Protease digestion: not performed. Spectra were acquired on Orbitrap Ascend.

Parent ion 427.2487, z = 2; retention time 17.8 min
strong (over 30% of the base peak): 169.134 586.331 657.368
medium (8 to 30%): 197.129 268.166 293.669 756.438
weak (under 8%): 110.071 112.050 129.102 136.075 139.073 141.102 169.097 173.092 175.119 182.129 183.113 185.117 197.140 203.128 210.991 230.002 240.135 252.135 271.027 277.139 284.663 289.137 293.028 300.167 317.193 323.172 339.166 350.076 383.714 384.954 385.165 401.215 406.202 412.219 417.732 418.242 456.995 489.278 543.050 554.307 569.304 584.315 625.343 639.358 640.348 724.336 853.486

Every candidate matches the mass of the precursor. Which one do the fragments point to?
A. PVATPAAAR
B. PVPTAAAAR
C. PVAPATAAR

C, which is PVAPATAAR. Number of matched b and y ions: 8 for A, 5 for B and 10 for C.

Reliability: secure, 99%
Matched peaks:
141.102	internal-AP-CO
169.097	internal-AP
169.134	a2
173.092	internal-AT
175.119	y1
197.129	b2
240.135	internal-APA
268.166	b3
284.663	y6-H2O++
293.669	y6++
300.167	y3-NH3
317.193	y3
401.215	y4-NH3
412.219	internal-PATAA
418.242	y4
489.278	y5
569.304	y6-NH3
586.331	y6
639.358	y7-H2O
640.348	y7-NH3
657.368	y7
756.438	y8
853.486	p